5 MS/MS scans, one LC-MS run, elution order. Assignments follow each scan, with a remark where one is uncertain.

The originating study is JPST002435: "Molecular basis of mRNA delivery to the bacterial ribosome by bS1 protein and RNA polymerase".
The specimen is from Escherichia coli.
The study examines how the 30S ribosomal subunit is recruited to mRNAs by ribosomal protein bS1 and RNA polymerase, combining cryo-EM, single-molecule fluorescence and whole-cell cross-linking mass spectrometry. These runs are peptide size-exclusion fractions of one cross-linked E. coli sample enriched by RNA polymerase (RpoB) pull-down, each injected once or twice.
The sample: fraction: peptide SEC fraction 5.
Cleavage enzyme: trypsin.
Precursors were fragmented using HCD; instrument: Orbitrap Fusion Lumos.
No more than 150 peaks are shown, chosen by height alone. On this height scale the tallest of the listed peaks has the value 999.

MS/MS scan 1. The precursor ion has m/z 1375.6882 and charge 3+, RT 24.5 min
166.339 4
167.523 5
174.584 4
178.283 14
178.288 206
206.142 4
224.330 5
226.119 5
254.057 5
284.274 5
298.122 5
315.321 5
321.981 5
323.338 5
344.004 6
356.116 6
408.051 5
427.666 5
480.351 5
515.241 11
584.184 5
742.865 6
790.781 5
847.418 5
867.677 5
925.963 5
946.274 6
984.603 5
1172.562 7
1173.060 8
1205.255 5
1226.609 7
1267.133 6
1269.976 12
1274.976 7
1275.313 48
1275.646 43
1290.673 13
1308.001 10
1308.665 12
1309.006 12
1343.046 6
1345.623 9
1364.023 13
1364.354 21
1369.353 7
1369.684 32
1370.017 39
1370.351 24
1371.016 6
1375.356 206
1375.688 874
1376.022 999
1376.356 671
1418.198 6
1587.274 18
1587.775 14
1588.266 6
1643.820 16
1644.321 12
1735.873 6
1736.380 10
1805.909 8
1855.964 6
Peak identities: {"515.241": "y(4)", "1290.673": "y(11)", "1172.562": "y(20)++", "1587.274": "y(29)++", "1643.820": "y(30)++ +L", "1735.873": "y(32)++ +AI", "1275.313": "y(36)+++", "1418.198": "b(28)++", "1805.909": "b(35)++", "1369.684": "parent-H2O+++", "1375.688": "parent+++", "1173.060": "y(20)++ M+1", "1275.646": "y(36)+++ M+1", "1370.017": "parent-H2O+++ M+1", "1370.351": "parent-H2O+++ M+2", "1376.022": "parent+++ M+1", "1376.356": "parent+++ M+2", "1587.775": "y(29)++ M+1", "1588.266": "y(29)++ M+2", "1644.321": "y(30)++ M+1", "1736.380": "y(32)++ M+1"}
Sequence: SDVPQGAAILGAISGAHHVHQ(deam)MAEHYGVPVILHTDHC(cam)AK
How sure: possible, 50%

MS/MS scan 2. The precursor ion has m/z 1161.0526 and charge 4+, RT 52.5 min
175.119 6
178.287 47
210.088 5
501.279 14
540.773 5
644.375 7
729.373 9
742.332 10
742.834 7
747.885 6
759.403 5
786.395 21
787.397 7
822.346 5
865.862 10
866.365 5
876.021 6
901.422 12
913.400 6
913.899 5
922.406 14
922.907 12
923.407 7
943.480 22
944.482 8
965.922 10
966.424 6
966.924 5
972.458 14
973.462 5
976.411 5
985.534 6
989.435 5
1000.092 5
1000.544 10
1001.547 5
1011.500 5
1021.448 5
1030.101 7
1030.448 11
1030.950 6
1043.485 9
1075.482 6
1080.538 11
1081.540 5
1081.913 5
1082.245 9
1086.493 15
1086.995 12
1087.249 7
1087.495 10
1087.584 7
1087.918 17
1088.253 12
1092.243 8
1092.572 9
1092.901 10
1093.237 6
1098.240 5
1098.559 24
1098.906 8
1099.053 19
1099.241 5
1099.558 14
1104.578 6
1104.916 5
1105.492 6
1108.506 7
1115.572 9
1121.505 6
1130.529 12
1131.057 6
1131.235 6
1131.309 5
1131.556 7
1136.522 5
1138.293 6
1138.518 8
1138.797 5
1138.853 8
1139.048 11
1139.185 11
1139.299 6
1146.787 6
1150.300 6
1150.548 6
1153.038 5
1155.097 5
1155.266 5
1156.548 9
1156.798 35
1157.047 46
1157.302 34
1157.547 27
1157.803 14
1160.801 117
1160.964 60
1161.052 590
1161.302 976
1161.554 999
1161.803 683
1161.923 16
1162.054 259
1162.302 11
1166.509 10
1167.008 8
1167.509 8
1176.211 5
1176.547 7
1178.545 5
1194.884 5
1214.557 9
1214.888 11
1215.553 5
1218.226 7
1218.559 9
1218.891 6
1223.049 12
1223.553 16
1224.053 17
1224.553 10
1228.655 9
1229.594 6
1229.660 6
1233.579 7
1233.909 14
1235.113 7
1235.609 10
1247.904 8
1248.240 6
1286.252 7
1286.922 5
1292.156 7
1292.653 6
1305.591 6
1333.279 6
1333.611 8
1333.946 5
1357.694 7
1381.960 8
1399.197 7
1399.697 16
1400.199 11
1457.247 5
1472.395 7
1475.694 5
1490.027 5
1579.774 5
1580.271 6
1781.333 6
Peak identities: {"175.119": "y(1) +R", "644.375": "y(5)", "759.403": "y(6) +D", "1000.544": "y(8) +QL", "1115.572": "y(9) +D", "1228.655": "y(10) +L", "1357.694": "y(11) +E", "747.885": "y(12)++ +H", "1098.559": "y(18)++", "1155.097": "y(19)++ +I", "1235.113": "y(20)++ +C(cam)", "1399.197": "y(23)++ +SQL", "943.480": "b(9)", "1080.538": "b(10) +H", "540.773": "b(10)++", "742.332": "b(13)++ +C(cam)QD", "822.346": "b(14)++ +C(cam)", "865.862": "b(15)++ +S", "922.406": "b(16)++ +I", "965.922": "b(17)++ +S", "1086.493": "b(19)++ +QL", "1166.509": "b(20)++ +C(cam)", "1223.049": "b(21)++ +I", "913.400": "b(16)-H2O++", "1156.548": "parent-NH3++++", "1160.801": "parent++++", "742.834": "b(13)++ M+1", "866.365": "b(15)++ M+1", "913.899": "b(16)-H2O++ M+1", "922.907": "b(16)++ M+1", "923.407": "b(16)++ M+2", "944.482": "b(9) M+1", "966.424": "b(17)++ M+1", "966.924": "b(17)++ M+2", "1001.547": "y(8) M+1", "1081.540": "b(10) M+1", "1086.995": "b(19)++ M+1", "1087.495": "b(19)++ M+2", "1099.053": "y(18)++ M+1", "1099.558": "y(18)++ M+2", "1156.798": "parent-NH3++++ M+1", "1157.047": "parent-NH3++++ M+2", "1157.302": "parent-NH3++++ M+3", "1161.052": "parent++++ M+1", "1161.302": "parent++++ M+2", "1161.554": "parent++++ M+3", "1167.008": "b(20)++ M+1", "1167.509": "b(20)++ M+2", "1223.553": "b(21)++ M+1", "1224.053": "b(21)++ M+2", "1224.553": "b(21)++ M+3", "1229.660": "y(10) M+1", "1235.609": "y(20)++ M+1", "1399.697": "y(23)++ M+1", "1400.199": "y(23)++ M+2"}
Sequence: RIQSGGC(cam)AIHC(cam)QDC(cam)SISQLC(cam)IPFTLNEHELDQLDNIIER as its M+1 isotope
How sure: probable, 90%
Matched intensity: 65%
Order not fixed by the main ion series: R1-I9, C11-D13, Q18-L19, P22-E27, Q32-L33, N35-E38

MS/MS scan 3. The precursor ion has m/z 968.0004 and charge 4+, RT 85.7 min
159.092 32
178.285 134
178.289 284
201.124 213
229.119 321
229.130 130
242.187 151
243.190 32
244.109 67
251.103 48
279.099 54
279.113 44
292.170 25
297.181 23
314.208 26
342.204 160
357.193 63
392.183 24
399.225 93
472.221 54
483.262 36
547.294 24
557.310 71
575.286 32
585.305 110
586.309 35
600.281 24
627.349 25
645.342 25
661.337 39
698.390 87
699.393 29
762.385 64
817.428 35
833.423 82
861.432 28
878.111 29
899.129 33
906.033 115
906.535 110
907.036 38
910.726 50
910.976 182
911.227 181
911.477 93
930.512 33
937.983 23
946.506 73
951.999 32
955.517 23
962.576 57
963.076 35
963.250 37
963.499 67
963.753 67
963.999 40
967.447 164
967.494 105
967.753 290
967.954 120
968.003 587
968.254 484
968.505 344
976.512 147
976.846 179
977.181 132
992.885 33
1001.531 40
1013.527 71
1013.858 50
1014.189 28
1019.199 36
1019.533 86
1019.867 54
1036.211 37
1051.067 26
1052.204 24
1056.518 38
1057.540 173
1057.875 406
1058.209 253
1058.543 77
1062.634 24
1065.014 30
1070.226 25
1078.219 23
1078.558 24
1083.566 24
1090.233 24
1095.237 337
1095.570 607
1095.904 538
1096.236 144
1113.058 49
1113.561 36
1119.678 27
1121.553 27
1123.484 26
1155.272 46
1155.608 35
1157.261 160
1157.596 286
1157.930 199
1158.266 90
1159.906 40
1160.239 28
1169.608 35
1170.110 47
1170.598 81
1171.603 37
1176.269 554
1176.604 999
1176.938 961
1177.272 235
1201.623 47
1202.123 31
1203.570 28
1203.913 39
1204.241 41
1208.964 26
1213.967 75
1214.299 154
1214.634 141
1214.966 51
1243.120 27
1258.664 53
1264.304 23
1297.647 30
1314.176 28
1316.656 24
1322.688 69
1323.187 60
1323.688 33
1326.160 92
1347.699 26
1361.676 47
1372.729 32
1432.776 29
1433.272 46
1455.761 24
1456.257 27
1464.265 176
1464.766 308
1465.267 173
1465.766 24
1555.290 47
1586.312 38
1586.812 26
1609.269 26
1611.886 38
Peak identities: {"547.294": "y(5)", "661.337": "y(7) +GG", "762.385": "y(8) +T", "833.423": "y(9) +A", "946.506": "y(10) +L", "1611.886": "y(16)", "1201.623": "y(23)++", "1322.688": "y(25)++ +EL", "1464.265": "y(28)++ +PSV", "976.512": "y(28)+++", "1019.199": "y(29)+++ +Q", "1057.540": "y(30)+++ +D", "1095.237": "y(31)+++ +I", "1157.261": "y(32)+++ +W", "1176.269": "y(33)+++ +G", "1213.967": "y(34)+++ +I", "910.726": "y(34)++++", "229.119": "b(2) +DL", "342.204": "b(3) +I", "399.225": "b(4) +G", "585.305": "b(5) +W", "698.390": "b(6) +I", "861.432": "b(23)+++", "1036.211": "b(28)+++", "1314.176": "y(25)-NH3++", "1455.761": "y(28)-NH3++", "201.124": "a(2)", "314.208": "a(3)", "557.310": "a(5)", "963.250": "parent-H2O++++", "963.499": "parent-NH3++++", "967.753": "parent++++", "244.109": "internal GW", "357.193": "internal IGW", "472.221": "internal GWID", "159.092": "imm W", "586.309": "b(5) M+1", "699.393": "b(6) M+1", "910.976": "y(34)++++ M+1", "911.227": "y(34)++++ M+2", "911.477": "y(34)++++ M+3", "963.753": "parent-NH3++++ M+1", "963.999": "parent-NH3++++ M+2", "968.003": "parent++++ M+1", "968.254": "parent++++ M+2", "968.505": "parent++++ M+3", "976.846": "y(28)+++ M+1", "977.181": "y(28)+++ M+2", "1019.533": "y(29)+++ M+1", "1019.867": "y(29)+++ M+2", "1057.875": "y(30)+++ M+1", "1058.209": "y(30)+++ M+2", "1058.543": "y(30)+++ M+3", "1095.570": "y(31)+++ M+1", "1095.904": "y(31)+++ M+2", "1096.236": "y(31)+++ M+3", "1157.596": "y(32)+++ M+1", "1157.930": "y(32)+++ M+2", "1158.266": "y(32)+++ M+3", "1176.604": "y(33)+++ M+1", "1176.938": "y(33)+++ M+2", "1177.272": "y(33)+++ M+3", "1202.123": "y(23)++ M+1", "1214.299": "y(34)+++ M+1", "1214.634": "y(34)+++ M+2", "1214.966": "y(34)+++ M+3", "1323.187": "y(25)++ M+1", "1323.688": "y(25)++ M+2", "1456.257": "y(28)-NH3++ M+1", "1464.766": "y(28)++ M+1", "1465.267": "y(28)++ M+2", "1465.766": "y(28)++ M+3"}
Sequence: DLIGWIDQPSVELSNALMHHPDINLILATGGPGM(ox)VK as its M+1 isotope
How sure: possible, 40%
Alternatives: DLIGWIDQ(deam)PSVELSNALMHHPDINLILATGGPGM(ox)VK (unlikely, 35%); DLIGWIDQ(deam)PSVELSNALMHHPDINLILATGGP(ox)GMVK (unlikely, 10%)

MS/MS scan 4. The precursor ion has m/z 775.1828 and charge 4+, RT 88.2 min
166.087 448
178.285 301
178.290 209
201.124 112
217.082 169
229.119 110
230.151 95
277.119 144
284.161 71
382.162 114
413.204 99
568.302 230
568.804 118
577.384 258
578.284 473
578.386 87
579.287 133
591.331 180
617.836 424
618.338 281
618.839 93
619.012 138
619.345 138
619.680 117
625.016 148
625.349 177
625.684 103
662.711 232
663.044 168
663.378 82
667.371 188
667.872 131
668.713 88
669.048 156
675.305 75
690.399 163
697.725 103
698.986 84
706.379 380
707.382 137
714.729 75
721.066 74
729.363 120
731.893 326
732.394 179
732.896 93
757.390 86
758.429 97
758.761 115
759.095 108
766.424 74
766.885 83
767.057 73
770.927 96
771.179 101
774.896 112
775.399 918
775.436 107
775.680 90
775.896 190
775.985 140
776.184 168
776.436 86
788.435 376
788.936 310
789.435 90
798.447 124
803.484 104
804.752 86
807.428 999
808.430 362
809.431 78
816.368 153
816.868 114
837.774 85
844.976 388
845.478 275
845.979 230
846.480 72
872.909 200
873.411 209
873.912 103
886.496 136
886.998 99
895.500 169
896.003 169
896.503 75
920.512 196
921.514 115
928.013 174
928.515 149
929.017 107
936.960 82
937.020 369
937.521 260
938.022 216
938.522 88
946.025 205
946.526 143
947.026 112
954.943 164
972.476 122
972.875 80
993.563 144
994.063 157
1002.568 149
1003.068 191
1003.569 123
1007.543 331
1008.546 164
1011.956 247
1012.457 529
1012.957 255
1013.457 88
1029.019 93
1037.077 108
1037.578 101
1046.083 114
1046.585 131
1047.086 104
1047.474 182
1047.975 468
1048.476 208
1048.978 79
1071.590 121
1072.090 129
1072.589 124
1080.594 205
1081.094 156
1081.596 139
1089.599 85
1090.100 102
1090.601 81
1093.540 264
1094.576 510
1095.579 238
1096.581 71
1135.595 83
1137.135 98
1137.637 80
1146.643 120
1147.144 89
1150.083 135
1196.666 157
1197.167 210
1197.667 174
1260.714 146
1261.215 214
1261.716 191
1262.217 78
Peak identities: {"166.087": "y(1) +F", "382.162": "y(3) +SE", "578.284": "y(5) +PV", "706.379": "y(6) +K", "807.428": "y(7) +T", "920.512": "y(8) +I", "1094.576": "y(10) +SS", "577.384": "b(5)", "1007.543": "b(9)", "1135.595": "b(10) +Q", "568.302": "b(10)++", "617.836": "b(11)++ +V", "667.371": "b(12)++ +V", "731.893": "b(13)++ +E", "788.435": "b(14)++ +L", "844.976": "b(15)++ +L", "895.500": "b(16)++ +T", "946.025": "b(17)++ +T", "1002.568": "b(18)++ +L", "1046.083": "b(19)++ +S", "697.725": "b(19)+++", "1089.599": "b(20)++ +S", "1196.666": "b(22)++ +IT", "1260.714": "b(23)++ +K", "277.119": "y(2)-H2O", "886.496": "b(16)-H2O++", "937.020": "b(17)-H2O++", "993.563": "b(18)-H2O++", "1037.077": "b(19)-H2O++", "1080.594": "b(20)-H2O++", "1137.135": "b(21)-H2O++", "770.927": "parent-NH3++++", "201.124": "internal LS", "217.082": "internal SE", "229.119": "internal VE", "230.151": "internal TK", "284.161": "internal PVS", "413.204": "internal PVSE", "568.804": "b(10)++ M+1", "578.386": "b(5) M+1", "579.287": "y(5) M+1", "618.338": "b(11)++ M+1", "618.839": "b(11)++ M+2", "619.345": "b(11)++ M+3", "667.872": "b(12)++ M+1", "707.382": "y(6) M+1", "732.394": "b(13)++ M+1", "732.896": "b(13)++ M+2", "771.179": "parent-NH3++++ M+1", "788.936": "b(14)++ M+1", "789.435": "b(14)++ M+2", "808.430": "y(7) M+1", "809.431": "y(7) M+2", "845.478": "b(15)++ M+1", "845.979": "b(15)++ M+2", "846.480": "b(15)++ M+3", "886.998": "b(16)-H2O++ M+1", "896.003": "b(16)++ M+1", "896.503": "b(16)++ M+2", "921.514": "y(8) M+1", "937.521": "b(17)-H2O++ M+1", "938.022": "b(17)-H2O++ M+2", "938.522": "b(17)-H2O++ M+3", "946.526": "b(17)++ M+1", "947.026": "b(17)++ M+2", "994.063": "b(18)-H2O++ M+1", "1003.068": "b(18)++ M+1", "1003.569": "b(18)++ M+2", "1008.546": "b(9) M+1", "1037.578": "b(19)-H2O++ M+1", "1046.585": "b(19)++ M+1", "1047.086": "b(19)++ M+2", "1081.094": "b(20)-H2O++ M+1", "1081.596": "b(20)-H2O++ M+2", "1090.100": "b(20)++ M+1", "1090.601": "b(20)++ M+2", "1095.579": "y(10) M+1", "1096.581": "y(10) M+2", "1137.637": "b(21)-H2O++ M+1", "1197.167": "b(22)++ M+1", "1197.667": "b(22)++ M+2", "1261.215": "b(23)++ M+1", "1261.716": "b(23)++ M+2", "1262.217": "b(23)++ M+3"}
Sequence: KIHVVPMSDQVVELLTTLSSITKPVSEF
How sure: confident, 99%
Matched intensity: 60%
Order not fixed by the main ion series: K1-V5, P6-D9, P24-V25, S26-E27

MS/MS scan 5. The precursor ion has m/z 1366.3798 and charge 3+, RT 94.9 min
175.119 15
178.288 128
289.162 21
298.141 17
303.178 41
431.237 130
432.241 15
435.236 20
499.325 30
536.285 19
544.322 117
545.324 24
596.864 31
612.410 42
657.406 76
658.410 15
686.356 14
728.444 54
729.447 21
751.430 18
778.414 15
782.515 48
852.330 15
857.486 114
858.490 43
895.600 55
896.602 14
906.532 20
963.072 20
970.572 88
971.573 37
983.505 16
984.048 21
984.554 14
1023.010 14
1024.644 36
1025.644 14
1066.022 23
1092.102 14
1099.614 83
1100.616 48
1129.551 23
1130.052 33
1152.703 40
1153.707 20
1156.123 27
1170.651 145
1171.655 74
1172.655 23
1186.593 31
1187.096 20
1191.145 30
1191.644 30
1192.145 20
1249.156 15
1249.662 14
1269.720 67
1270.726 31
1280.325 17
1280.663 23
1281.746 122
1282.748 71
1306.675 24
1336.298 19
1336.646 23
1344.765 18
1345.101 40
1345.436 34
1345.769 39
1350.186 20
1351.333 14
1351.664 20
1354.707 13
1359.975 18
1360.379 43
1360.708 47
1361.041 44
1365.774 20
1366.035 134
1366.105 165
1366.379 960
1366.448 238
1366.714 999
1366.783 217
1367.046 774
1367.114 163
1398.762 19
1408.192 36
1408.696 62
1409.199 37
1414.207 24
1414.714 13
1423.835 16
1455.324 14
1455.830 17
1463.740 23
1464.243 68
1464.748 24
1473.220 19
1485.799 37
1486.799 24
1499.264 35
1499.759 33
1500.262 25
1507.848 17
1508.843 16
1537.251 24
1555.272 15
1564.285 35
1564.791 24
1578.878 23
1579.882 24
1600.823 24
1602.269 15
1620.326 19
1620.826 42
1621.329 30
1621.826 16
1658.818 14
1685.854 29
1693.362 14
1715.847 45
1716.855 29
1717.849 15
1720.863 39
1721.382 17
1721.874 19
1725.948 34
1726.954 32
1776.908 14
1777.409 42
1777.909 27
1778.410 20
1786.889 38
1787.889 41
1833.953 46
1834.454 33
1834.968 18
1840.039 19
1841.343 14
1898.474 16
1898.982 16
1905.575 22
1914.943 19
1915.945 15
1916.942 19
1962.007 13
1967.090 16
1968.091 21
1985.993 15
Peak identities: {"175.119": "y(1) +R", "303.178": "y(2) +Q", "431.237": "y(3) +Q", "544.322": "y(4) +I", "657.406": "y(5) +L", "728.444": "y(6) +A", "857.486": "y(7) +E", "970.572": "y(8) +I", "1099.614": "y(9) +E", "1170.651": "y(10) +A", "1269.720": "y(11) +V", "1398.762": "y(12) +E", "1485.799": "y(13) +S", "1600.823": "y(14) +D", "1715.847": "y(15) +D", "1786.889": "y(16) +A", "1914.943": "y(17) +Q", "1985.993": "y(18) +A", "1129.551": "y(21)++ +QSG", "1408.192": "y(26)++", "499.325": "b(5)", "612.410": "b(6) +L", "782.515": "b(8) +GL", "895.600": "b(9) +L", "1024.644": "b(10) +E", "1152.703": "b(11) +Q", "1281.746": "b(12) +E", "1507.848": "b(14) +PE", "1578.878": "b(15) +A", "1725.948": "b(16) +F", "1967.090": "b(18) +LQ", "984.048": "b(18)++", "1191.145": "b(23)++", "1414.207": "b(27)++", "1463.740": "b(28)++ +V", "1499.264": "b(29)++ +A", "1620.326": "b(31)++ +EI", "1776.908": "b(34)++ +EAL", "1555.272": "b(30)-NH3++", "1360.379": "parent-NH3+++", "298.141": "internal PEA", "686.356": "internal PEAFLQ", "432.241": "y(3) M+1", "545.324": "y(4) M+1", "658.410": "y(5) M+1", "729.447": "y(6) M+1", "858.490": "y(7) M+1", "896.602": "b(9) M+1", "971.573": "y(8) M+1", "984.554": "b(18)++ M+1", "1025.644": "b(10) M+1", "1100.616": "y(9) M+1", "1130.052": "y(21)++ M+1", "1153.707": "b(11) M+1", "1171.655": "y(10) M+1", "1172.655": "y(10) M+2", "1191.644": "b(23)++ M+1", "1192.145": "b(23)++ M+2", "1270.726": "y(11) M+1", "1282.748": "b(12) M+1", "1360.708": "parent-NH3+++ M+1", "1361.041": "parent-NH3+++ M+2", "1408.696": "y(26)++ M+1", "1409.199": "y(26)++ M+2", "1414.714": "b(27)++ M+1", "1464.243": "b(28)++ M+1", "1464.748": "b(28)++ M+2", "1486.799": "y(13) M+1", "1499.759": "b(29)++ M+1", "1500.262": "b(29)++ M+2", "1508.843": "b(14) M+1", "1579.882": "b(15) M+1", "1620.826": "b(31)++ M+1", "1621.329": "b(31)++ M+2", "1621.826": "b(31)++ M+3", "1716.855": "y(15) M+1", "1717.849": "y(15) M+2", "1726.954": "b(16) M+1", "1777.409": "b(34)++ M+1", "1777.909": "b(34)++ M+2", "1778.410": "b(34)++ M+3", "1787.889": "y(16) M+1", "1915.945": "y(17) M+1", "1916.942": "y(17) M+2", "1968.091": "b(18) M+1"}
Sequence: KLSAVLGLLEQEPEAFLQSGAQADDSEVAEIEALIQQR as its M+1 isotope
How sure: probable, 90%
Matched intensity: 39%
Order not fixed by the main ion series: K1-V5, G7-L8, P13-E14, S19-G20